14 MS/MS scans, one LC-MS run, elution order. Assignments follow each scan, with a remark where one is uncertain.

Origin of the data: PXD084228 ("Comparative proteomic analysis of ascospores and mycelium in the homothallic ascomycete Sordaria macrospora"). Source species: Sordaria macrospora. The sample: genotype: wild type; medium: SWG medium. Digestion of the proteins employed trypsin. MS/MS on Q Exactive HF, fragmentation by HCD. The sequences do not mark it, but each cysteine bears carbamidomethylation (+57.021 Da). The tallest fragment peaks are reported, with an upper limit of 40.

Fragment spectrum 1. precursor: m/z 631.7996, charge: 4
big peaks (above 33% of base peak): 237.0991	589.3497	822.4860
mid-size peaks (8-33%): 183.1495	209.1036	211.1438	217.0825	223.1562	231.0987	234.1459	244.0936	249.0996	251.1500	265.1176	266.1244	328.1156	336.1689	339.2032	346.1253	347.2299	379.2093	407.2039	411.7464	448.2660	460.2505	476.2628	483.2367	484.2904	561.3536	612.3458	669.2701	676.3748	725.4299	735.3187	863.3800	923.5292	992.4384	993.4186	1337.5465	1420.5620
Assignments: internal PL-CO 183.1495 | a2 209.1036 | internal PL 211.1438 | internal DT 217.0825 | internal HI-CO 223.1562 | internal ET 231.0987 | y2 234.1459 | b2 237.0991 | internal DQ 244.0936 | internal HI 251.1500 | internal TY 265.1176 | internal QH 266.1244 | internal TED-H2O 328.1156 | b3 336.1689 | internal PLQ 339.2032 | internal TED 346.1253 | y3 347.2299 | internal LQH 379.2093 | y7++ 411.7464 | internal PLQH 476.2628 | b4 483.2367 | y4 484.2904 | internal PLQHI 589.3497 | y5 612.3458 | b11++ 669.2701 | y6 725.4299 | b6 735.3187 | y7 822.4860 | b7 863.3800 | y8 923.5292 | b8 992.4384 | b11 1337.5465 | b12-H2O 1420.5620
Leading candidate: (+27.99)-HAVFHDQETEDTYTPLQHISK
Estimated probability: 0.85
Elemental formula: C111H162N30O38
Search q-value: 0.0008
Order not shown by the fragments: H1-A2, H5-D6, T9-D11, T12-Y13, S20-K21

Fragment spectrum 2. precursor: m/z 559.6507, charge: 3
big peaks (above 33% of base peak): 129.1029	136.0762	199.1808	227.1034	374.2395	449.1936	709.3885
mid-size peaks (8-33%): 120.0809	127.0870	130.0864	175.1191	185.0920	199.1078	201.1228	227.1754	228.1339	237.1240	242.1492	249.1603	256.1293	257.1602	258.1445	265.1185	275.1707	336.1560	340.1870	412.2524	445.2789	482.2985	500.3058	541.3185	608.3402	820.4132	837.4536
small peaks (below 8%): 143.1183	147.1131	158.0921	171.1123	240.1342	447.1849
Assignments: y1-H2O 129.1029 | y1-NH3 130.0864 | imm Y 136.0762 | internal AV-CO 143.1183 | y1 147.1131 | internal AV 171.1123 | internal TP 199.1078 | a2 199.1808 | internal PE 227.1034 | b2 227.1754 | internal VQ 228.1339 | internal TY-CO 237.1240 | internal LQ 242.1492 | y2-H2O 257.1602 | y2-NH3 258.1445 | internal TY 265.1185 | y2 275.1707 | internal TYA 336.1560 | internal PEL 340.1870 | y3 374.2395 | y4 445.2789 | b5-H2O 482.2985 | b5 500.3058 | y5 608.3402 | y6 709.3885 | y7-NH3 820.4132 | y7 837.4536
Leading candidate: LIATTPELQTYAVQK as its M+1 isotope
Estimated probability: 0.99
Elemental formula: C76H126N18O24
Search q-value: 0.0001
Order not shown by the fragments: A3-T5, P6-L8

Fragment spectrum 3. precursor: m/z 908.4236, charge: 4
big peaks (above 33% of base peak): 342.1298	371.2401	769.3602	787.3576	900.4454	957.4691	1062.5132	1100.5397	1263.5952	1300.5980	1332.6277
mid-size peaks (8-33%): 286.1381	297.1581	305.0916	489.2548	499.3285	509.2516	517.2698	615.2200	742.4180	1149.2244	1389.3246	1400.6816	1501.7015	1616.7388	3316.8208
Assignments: internal GLD 286.1381 | internal DPE 342.1298 | y3 371.2401 | y4 499.3285 | internal PEDGTD 615.2200 | y6 742.4180 | b7-H2O 769.3602 | b7 787.3576 | b8 900.4454 | b9 957.4691 | y9 1100.5397 | y10 1263.5952 | b12 1300.5980 | y11 1400.6816 | y12 1501.7015
Leading candidate: IPAQEM(+15.99)TIGLDDPEDGTDVNTHYGWDNEKPVR as its M+2 isotope
Estimated probability: 0.60
Also possible: IPAQEM(+15.99)TIGLDDPEDGTDVN(+0.98)THYGWDNEKPVR as its M+1 isotope (confidence 0.30)

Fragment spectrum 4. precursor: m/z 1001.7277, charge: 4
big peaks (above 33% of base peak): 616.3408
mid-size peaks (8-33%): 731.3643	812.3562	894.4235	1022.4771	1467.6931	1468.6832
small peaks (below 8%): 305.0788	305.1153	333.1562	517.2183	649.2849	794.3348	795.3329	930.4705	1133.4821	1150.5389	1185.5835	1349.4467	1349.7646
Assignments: b3 333.1562 | y6 616.3408 | b6 649.2849 | y7 731.3643 | b7-H2O 794.3348 | b7-NH3 795.3329 | b7 812.3562 | y8 894.4235 | y9 1022.4771 | y10 1150.5389 | y13 1467.6931 | y27++ 1468.6832
Leading candidate: ANFSTQYPASPPATQIAHN(+0.98)PGQQQGPYQQYDPSSLGR as its M+1 isotope
Estimated probability: 0.30
Also possible: ANFSTQYPASPPATQIAHNPGQQQGPYQQYDPSSLGR as its M+2 isotope (confidence 0.25); ANFSTQYPASPPATQ(+0.98)IAHNPGQQQGPYQQYDPSSLGR as its M+1 isotope (confidence 0.10); ANFSTQYPASPPATQIAHNPGQ(+0.98)QQGPYQQYDPSSLGR as its M+1 isotope (confidence 0.10)

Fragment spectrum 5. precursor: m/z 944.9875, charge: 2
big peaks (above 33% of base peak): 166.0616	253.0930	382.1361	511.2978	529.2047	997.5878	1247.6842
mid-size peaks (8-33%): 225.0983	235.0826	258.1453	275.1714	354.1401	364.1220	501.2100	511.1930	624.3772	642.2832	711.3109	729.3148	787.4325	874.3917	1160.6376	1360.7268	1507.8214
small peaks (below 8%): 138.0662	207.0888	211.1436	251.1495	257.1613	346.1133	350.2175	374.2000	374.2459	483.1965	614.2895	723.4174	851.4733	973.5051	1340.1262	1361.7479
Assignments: a1 138.0662 | b1 166.0616 | internal PI 211.1436 | a2 225.0983 | b2-H2O 235.0826 | internal LH 251.1495 | b2 253.0930 | y2-H2O 257.1613 | y2-NH3 258.1453 | y2 275.1714 | internal LHV 350.2175 | a3 354.1401 | b3-H2O 364.1220 | y3 374.2459 | b3 382.1361 | a4 501.2100 | b4-H2O 511.1930 | y4 511.2978 | b4 529.2047 | a5 614.2895 | y5 624.3772 | b5 642.2832 | b6-H2O 711.3109 | internal PIYLHV 723.4174 | b6 729.3148 | y6 787.4325 | y8 997.5878 | y9 1160.6376 | y10 1247.6842 | y12 1507.8214
Leading candidate: (+27.99)-HSEFISYPIYLHVQK
Estimated probability: 0.85
Elemental formula: C90H129N21O24
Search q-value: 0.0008
Order not shown by the fragments: P8-I9, Q14-K15

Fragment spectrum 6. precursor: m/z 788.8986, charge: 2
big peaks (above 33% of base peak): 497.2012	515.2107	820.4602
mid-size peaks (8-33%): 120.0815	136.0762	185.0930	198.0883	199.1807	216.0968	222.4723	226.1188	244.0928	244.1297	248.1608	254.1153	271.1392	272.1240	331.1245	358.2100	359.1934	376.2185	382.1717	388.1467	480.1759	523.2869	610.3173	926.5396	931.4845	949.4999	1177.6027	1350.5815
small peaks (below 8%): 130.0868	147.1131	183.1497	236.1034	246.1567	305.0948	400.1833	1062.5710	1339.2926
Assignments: imm F 120.0815 | y1-NH3 130.0868 | y1 147.1131 | b2 185.0930 | internal SQ-H2O 198.0883 | internal SQ 216.0968 | internal QD 244.0928 | a3 244.1297 | y2 248.1608 | b3-H2O 254.1153 | b3 272.1240 | internal SQD 331.1245 | y3-H2O 358.2100 | y3-NH3 359.1934 | y3 376.2185 | b4-H2O 382.1717 | internal GSQD 388.1467 | b4 400.1833 | b5-H2O 497.2012 | b5 515.2107 | y4 523.2869 | y5 610.3173 | y7 820.4602 | y8-H2O 931.4845 | y8 949.4999 | y9 1062.5710 | y10 1177.6027
Leading candidate: (+27.99)-VGSQDIEPLSFQTK
Estimated probability: 0.90
Elemental formula: C69H109N17O25
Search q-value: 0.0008
Order not shown by the fragments: V1-G2, P8-L9

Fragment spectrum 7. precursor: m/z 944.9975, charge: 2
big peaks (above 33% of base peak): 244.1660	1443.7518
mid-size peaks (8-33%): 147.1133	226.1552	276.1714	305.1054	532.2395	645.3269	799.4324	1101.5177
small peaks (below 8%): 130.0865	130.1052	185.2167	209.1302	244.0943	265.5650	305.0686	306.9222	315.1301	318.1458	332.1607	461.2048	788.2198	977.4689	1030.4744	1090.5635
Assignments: y1-NH3 130.0865 | y1 147.1133 | y2-H2O 226.1552 | internal AGD 244.0943 | y2 244.1660 | internal FK 276.1714 | internal AAGD 315.1301 | b3 318.1458 | internal PAY 332.1607 | internal PAYE 461.2048 | internal PAYEA 532.2395 | internal PAYEAI 645.3269 | y9 799.4324 | b9 977.4689 | b10 1090.5635 | y15 1443.7518
Leading candidate: (+27.99)-AAFKPAYEAIAAAGDAVPK
Estimated probability: 0.35

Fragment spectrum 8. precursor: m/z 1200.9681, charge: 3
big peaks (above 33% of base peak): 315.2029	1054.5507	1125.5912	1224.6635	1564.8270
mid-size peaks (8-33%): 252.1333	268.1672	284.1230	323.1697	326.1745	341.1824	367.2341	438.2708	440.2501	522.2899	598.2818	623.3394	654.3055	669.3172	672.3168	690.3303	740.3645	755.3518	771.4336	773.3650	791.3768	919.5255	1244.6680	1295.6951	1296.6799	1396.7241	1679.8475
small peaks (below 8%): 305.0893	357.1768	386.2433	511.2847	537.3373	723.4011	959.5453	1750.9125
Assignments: internal PVA 268.1672 | internal ADP 284.1230 | y3 315.2029 | internal PATA 341.1824 | internal AVAD 357.1768 | internal VPVA 367.2341 | y4 386.2433 | internal PVAVA 438.2708 | y5-NH3 440.2501 | y6-NH3 511.2847 | internal PVEPV 522.2899 | internal PVAVAV 537.3373 | b7-H2O 672.3168 | b7 690.3303 | y9 771.4336 | b8-H2O 773.3650 | b8 791.3768 | y12 1054.5507 | y13 1125.5912 | y14 1224.6635 | y15 1295.6951 | y16 1396.7241 | y18 1564.8270 | y19 1679.8475 | y20 1750.9125
Leading candidate: AESTTTVTPVEPVPVAVAVADPATAVAPADTAAAAAPAK as its M+2 isotope
Estimated probability: 0.90
Elemental formula: C158H260N40O55
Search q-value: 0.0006
Order not shown by the fragments: A1-V7, P9-V19, P22-A23, P28-D30, T31-A35, P37-K39

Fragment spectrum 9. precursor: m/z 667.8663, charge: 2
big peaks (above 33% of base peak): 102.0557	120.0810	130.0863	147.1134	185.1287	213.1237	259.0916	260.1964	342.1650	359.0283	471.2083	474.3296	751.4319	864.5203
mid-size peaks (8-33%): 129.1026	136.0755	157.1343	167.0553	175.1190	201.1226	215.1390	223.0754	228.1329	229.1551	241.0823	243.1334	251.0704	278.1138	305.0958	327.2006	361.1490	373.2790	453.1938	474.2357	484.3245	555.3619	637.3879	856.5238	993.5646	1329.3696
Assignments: imm E 102.0557 | y1-H2O 129.1026 | y1-NH3 130.0863 | imm Y 136.0755 | y1 147.1134 | a2 185.1287 | b2 213.1237 | internal TL 215.1390 | internal LN 228.1329 | internal EE-H2O 241.0823 | internal LE 243.1334 | internal EE 259.0916 | y2 260.1964 | internal NY 278.1138 | b3 342.1650 | y3 373.2790 | b4-H2O 453.1938 | b4 471.2083 | y4 474.3296 | y5 637.3879 | y6 751.4319 | y7 864.5203 | y8 993.5646
Leading candidate: (+27.99)-ALEELNYTLIK
Estimated probability: 0.90
Elemental formula: C61H99N13O20
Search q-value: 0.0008
Order not shown by the fragments: A1-L2

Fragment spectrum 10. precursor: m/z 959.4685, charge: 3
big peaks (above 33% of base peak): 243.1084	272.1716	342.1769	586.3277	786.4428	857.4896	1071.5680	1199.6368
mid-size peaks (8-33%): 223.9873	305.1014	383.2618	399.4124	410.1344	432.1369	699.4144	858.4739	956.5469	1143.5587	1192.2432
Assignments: b2 243.1084 | y2 272.1716 | b3 342.1769 | internal DM(+15.99)F 410.1344 | y5 586.3277 | y6 699.4144 | y7 786.4428 | y8 857.4896 | y9 956.5469 | y10 1071.5680 | y11 1199.6368
Leading candidate: NQVSIDM(+15.99)FLFSSQYQDVASLSNLPR as its M+1 isotope
Estimated probability: 0.75
Also possible: NQVSIDM(+15.99)FLFSSQ(+0.98)YQDVASLSNLPR (confidence 0.10)

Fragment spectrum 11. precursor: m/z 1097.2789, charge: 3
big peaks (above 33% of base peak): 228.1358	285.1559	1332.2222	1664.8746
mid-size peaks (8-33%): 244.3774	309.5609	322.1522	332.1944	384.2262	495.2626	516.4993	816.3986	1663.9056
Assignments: b2 228.1358 | b3 285.1559 | y3 332.1944 | b4 384.2262 | b5-NH3 495.2626 | y15 1663.9056
Leading candidate: NIGVQPLLDAVIDYLPSPLDRPEVEVIQGK as its M+2 isotope
Estimated probability: 0.60

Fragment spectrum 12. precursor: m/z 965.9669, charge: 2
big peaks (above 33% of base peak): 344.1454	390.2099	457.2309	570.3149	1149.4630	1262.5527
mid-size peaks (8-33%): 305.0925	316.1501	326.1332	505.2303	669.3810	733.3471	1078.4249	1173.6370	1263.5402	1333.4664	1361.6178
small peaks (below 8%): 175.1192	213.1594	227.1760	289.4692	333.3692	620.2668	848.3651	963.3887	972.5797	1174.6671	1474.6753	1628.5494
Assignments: y1 175.1192 | internal VL 213.1594 | internal LI 227.1760 | a3 316.1501 | b3-H2O 326.1332 | b3 344.1454 | y4 390.2099 | b4 457.2309 | y5 505.2303 | b5 570.3149 | y6 620.2668 | b6 669.3810 | y7 733.3471 | y8 848.3651 | y9 963.3887 | y10 1078.4249 | y11 1149.4630 | y12 1262.5527 | y13 1361.6178 | y14 1474.6753
Leading candidate: (+27.99)-DTVLIVLADDDLDDGSAR
Estimated probability: 0.85
Elemental formula: C80H131N21O34
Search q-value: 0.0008
Order not shown by the fragments: D1-V3, G15-A17

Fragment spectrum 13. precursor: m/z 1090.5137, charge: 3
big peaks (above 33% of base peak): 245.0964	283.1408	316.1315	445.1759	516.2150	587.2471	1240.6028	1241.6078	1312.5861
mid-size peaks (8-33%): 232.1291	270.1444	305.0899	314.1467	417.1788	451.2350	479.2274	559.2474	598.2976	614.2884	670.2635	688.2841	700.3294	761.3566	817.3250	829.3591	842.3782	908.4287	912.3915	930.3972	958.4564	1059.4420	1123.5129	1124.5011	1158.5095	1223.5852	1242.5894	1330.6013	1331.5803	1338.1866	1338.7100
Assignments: y2 232.1291 | internal TAP 270.1444 | internal PGQ 283.1408 | internal APM(+15.99) 316.1315 | internal TAPM(+15.99) 417.1788 | internal PM(+15.99)AE 445.1759 | internal PSFF 479.2274 | internal PM(+15.99)AEA 516.2150 | internal PM(+15.99)AEAA 587.2471 | internal PGQPSF 614.2884 | b7-H2O 670.2635 | b7 688.2841 | b8 817.3250 | b9-H2O 912.3915 | b9 930.3972 | y8 958.4564 | b10 1059.4420 | b11 1158.5095 | y11-NH3 1223.5852 | y11 1240.6028 | y11 isotope 1241.6078 | b13-H2O 1312.5861 | b13 1330.6013
Leading candidate: DLTN(+0.98)GGEEIEVTAPM(+15.99)AEAALPGQPSFFFTNV
Estimated probability: 0.80

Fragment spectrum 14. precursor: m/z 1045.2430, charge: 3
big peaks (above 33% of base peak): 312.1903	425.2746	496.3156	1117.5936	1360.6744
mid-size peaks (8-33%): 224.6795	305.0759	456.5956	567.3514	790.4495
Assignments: b3 312.1903 | b4 425.2746 | b5 496.3156 | b6 567.3514 | y11 1117.5936 | y13 1360.6744
Leading candidate: (+27.99)-VALLAAAAAANLEVLQLINEPVAAALAYDAR
Estimated probability: 0.40